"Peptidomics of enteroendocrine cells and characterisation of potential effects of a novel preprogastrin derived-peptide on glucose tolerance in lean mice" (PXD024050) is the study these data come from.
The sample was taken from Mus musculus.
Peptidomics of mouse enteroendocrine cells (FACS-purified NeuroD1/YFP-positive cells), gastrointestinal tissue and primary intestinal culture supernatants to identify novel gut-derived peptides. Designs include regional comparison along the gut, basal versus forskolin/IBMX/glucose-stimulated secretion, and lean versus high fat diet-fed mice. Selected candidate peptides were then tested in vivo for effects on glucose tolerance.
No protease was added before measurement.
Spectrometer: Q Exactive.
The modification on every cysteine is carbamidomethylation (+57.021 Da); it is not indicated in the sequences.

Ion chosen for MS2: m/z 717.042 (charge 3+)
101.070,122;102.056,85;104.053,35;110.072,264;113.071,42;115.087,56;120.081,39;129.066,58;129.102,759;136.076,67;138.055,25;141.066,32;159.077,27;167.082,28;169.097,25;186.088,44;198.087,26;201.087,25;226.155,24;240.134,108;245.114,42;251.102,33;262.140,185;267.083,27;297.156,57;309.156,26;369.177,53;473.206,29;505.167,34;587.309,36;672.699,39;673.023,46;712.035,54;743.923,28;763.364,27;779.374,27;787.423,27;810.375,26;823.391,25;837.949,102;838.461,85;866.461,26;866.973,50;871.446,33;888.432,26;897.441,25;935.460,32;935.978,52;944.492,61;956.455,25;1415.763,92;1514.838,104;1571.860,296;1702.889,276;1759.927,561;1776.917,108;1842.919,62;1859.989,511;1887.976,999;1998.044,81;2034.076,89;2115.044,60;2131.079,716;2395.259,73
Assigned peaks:
262.140	y2
1415.763	b13
1514.838	b14
1571.860	b15
1702.889	b16
1759.927	b17
1887.976	b18
944.492	b18^2
245.114	y2-NH3
167.082	b2-H2O
935.978	b18-NH3^2
1859.989	a18
186.088	QG internal
101.070	Q immonium
104.053	M immonium
110.072	H immonium
Top candidate: PSIVGRPRHQGVMVGMGQKD (prob. 0.55)
Precursor neutral mass: 2148.104 Da